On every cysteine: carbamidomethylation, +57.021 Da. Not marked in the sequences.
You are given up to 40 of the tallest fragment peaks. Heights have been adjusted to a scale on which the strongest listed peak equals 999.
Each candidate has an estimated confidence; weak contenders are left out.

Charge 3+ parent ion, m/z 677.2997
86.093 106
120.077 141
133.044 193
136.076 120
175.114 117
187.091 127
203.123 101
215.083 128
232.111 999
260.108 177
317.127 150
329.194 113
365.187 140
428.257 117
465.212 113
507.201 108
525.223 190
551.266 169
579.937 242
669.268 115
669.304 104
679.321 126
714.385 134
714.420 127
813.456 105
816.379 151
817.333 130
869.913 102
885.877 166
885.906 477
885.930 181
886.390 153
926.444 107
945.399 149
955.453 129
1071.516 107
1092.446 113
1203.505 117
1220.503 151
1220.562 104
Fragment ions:
m/z 232.111: a2
m/z 133.044: a1
m/z 525.223: y4
m/z 260.108: b2
m/z 885.877: y15++
m/z 1220.503: y10
m/z 317.127: b3
m/z 945.399: y8
m/z 365.187: y3
m/z 669.268: y6
m/z 1092.446: y9
m/z 507.201: y4-H2O
ID: CVGLQDHQFEFGSCMSK
Confidence: 99%
Error: +13.8 ppm
Matched intensity: 40%
Protein: Reversion-inducing cysteine-rich protein with Kazal motifs (RECK, O95980)
Protein positions: 658-674
Organism: Homo sapiens
Precursor neutral mass: 2028.877 Da

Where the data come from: Sample source (organism): Homo sapiens. The peptides result from digestion with trypsin. Data acquired on TripleTOF 5600.